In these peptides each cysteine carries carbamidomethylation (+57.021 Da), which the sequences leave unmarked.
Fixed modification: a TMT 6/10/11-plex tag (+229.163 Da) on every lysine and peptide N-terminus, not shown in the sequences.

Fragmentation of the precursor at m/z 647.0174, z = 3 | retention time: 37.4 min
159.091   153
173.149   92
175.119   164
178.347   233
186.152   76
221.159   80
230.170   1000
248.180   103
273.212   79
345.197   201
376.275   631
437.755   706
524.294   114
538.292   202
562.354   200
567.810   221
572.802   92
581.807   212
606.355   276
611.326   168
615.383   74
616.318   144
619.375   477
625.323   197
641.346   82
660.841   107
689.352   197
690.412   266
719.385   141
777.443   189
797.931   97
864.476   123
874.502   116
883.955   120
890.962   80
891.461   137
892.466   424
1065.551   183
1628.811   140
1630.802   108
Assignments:
376.275 → y1 +K
562.354 → y2 +W
619.375 → y3 +G
690.412 → y4 +A
777.443 → y5 +S
864.476 → y6 +S
1065.551 → y8 +SN
797.931 → y11++ +KGD
345.197 → b1 +D
874.502 → b4 +KGD
437.755 → b4++
538.292 → b6++ +SN
581.807 → b7++ +S
625.323 → b8++ +S
660.841 → b9++ +A
689.352 → b10++ +G
572.802 → b7-H2O++
616.318 → b8-H2O++
641.346 → p-NH3+++
159.091 → imm W
230.170 → tag ion
Possible sequences:
- DKGDSNSSAGWK (confidence 99%)
Mods: only the fixed ones | Monoisotopic mass: 1938.0415 Da | Error: -5.8 ppm | Backbone bonds with an ion: 8 of 11 | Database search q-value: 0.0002 | Observed mass: 1938.030 Da | Residues whose order the peaks leave open: K2-D4, S5-N6

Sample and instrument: Species listed for the study: Homo sapiens and Mus musculus. Conditions of this sample: material: patient-derived xenograft tumor; clinical group: ER-positive breast cancer; fraction: 04. Digestion of the proteins employed trypsin. Instrument: LTQ Orbitrap; fragmentation: HCD.